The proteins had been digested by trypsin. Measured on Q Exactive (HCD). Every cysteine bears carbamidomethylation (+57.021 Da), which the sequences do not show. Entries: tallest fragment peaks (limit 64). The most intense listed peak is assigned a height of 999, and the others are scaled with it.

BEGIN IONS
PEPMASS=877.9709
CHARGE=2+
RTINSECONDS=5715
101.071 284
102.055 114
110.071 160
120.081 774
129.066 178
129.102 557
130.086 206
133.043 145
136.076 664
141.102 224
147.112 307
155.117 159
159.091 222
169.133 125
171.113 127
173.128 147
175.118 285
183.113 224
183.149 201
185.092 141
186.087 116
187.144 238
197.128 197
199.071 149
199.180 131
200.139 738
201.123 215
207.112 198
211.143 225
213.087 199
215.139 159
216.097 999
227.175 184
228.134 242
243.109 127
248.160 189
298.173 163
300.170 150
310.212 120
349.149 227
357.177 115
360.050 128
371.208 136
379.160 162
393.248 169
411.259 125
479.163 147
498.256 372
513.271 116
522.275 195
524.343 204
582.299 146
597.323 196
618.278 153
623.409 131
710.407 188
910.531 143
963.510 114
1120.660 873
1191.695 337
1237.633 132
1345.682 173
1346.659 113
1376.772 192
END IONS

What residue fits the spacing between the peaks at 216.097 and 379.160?
The peaks are 163.063 apart, matching tyrosine (Y) with residue mass 163.063.

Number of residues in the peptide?
The peptide has 16 residues.

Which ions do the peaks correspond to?
y1 at 147.112, y2 at 248.160, y4 at 498.256, y5 at 597.323, y6 at 710.407, y8 at 910.531, y10 at 1120.660, y11 at 1191.695, y13 at 1376.772, b2 at 216.097, b3 at 379.160, y1-H2O at 129.102, y1-NH3 at 130.086, b2-NH3 at 199.071, internal PLS at 298.173, internal YGQ at 349.149, internal PLSL at 411.259, internal PLSLL at 524.343, internal PLSLLV at 623.409, immonium Q at 101.071, immonium Y at 136.076

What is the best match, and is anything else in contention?
TNYGQAPLSLLVSYTK
Match probability: 99%

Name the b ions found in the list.
b2 and b3.

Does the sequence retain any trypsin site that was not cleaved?
The peptide contains none.

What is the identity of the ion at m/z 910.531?
That peak, m/z 910.531, is y8: the last 8 residues (SLLVSYTK), charge 1+.